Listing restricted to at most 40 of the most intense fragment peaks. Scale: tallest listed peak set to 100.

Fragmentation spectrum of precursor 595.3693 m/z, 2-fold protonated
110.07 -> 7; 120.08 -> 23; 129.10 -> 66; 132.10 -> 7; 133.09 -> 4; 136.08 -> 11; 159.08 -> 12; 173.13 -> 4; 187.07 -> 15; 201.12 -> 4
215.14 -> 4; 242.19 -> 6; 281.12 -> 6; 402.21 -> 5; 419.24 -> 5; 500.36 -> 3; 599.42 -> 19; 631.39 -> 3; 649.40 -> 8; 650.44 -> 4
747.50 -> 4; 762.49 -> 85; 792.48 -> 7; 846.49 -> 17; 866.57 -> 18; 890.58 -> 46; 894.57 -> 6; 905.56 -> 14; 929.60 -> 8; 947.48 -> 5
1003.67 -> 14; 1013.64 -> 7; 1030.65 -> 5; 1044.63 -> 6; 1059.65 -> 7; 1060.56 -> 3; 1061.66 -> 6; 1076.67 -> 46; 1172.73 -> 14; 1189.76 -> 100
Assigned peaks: 132.10 [y1]; 500.36 [y4]; 599.42 [y5]; 762.49 [y6]; 890.58 [y7]; 1003.67 [y8]; 187.07 [b2]; 846.49 [b7]; 159.08 [a2]; 419.24 [internal YVR]; 136.08 [imm. Y]
First choice: GELKYVRIVL
Confidence: secure
Molecular formula: C56H96N14O14
Monoisotopic mass: 1188.7230 Da
Source protein: RNA-binding protein 28 (RBM28, Q9NW13)
Protein positions: 359-368
Organism: Homo sapiens
Precursor neutral mass: 1188.724 Da

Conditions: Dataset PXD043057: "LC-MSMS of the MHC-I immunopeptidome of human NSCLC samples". The sample was obtained from Homo sapiens. Conditions of this sample: material: lung tumor tissue; clinical group: non-small cell lung carcinoma; extract: MHC class I immunoprecipitation (W6/32), eluted peptides. Keep in mind that nobody digested this sample with a protease before measuring it. Spectra from orbitrap.